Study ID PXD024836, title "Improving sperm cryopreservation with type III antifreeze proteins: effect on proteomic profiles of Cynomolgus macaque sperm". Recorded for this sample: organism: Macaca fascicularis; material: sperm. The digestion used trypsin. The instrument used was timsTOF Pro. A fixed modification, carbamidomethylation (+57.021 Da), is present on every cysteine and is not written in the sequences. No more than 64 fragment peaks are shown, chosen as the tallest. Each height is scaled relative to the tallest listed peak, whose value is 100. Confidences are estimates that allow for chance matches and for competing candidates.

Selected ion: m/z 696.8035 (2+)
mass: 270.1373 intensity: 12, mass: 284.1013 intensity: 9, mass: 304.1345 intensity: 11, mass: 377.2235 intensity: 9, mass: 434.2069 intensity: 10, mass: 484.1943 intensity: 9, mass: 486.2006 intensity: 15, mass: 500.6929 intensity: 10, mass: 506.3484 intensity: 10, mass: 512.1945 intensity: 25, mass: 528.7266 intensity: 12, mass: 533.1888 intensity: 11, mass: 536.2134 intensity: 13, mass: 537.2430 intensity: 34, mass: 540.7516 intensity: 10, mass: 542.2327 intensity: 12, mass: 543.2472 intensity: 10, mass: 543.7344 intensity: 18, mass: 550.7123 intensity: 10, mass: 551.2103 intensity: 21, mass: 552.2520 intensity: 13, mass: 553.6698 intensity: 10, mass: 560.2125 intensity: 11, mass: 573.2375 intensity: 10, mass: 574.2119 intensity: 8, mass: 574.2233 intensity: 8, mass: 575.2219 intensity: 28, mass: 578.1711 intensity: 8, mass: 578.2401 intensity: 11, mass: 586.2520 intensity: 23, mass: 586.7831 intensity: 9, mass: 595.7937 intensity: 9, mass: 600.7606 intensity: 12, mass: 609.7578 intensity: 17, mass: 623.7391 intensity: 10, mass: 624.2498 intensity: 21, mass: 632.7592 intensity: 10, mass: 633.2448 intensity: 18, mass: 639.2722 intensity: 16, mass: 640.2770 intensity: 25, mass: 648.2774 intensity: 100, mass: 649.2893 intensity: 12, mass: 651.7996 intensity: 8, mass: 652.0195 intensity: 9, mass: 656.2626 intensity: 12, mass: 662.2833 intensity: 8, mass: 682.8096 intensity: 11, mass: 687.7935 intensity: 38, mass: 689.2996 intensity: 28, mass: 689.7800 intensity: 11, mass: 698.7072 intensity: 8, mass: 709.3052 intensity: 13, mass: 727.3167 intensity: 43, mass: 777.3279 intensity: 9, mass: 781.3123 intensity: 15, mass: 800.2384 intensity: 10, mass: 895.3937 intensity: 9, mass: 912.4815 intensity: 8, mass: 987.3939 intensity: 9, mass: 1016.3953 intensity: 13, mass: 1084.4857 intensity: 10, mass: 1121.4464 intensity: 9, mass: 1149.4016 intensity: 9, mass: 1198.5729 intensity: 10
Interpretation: PPDSSKDECMVK
Estimated probability: 99%
Chemical formula: C56H93N15O22S2
Precursor error: -9.8 ppm
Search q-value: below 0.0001
Order not shown by the fragments: P2-D3
Peak annotations: y3 377.22; y4 537.24; y6 781.31; y9(2+) 542.23; y11(2+) 648.28; b5 484.19; b7 727.32; b9 1016.40; b10(2+) 574.22; b11(2+) 623.74; y11-H2O(2+) 639.27; b7-H2O 709.31; p-H2O(2+) 687.79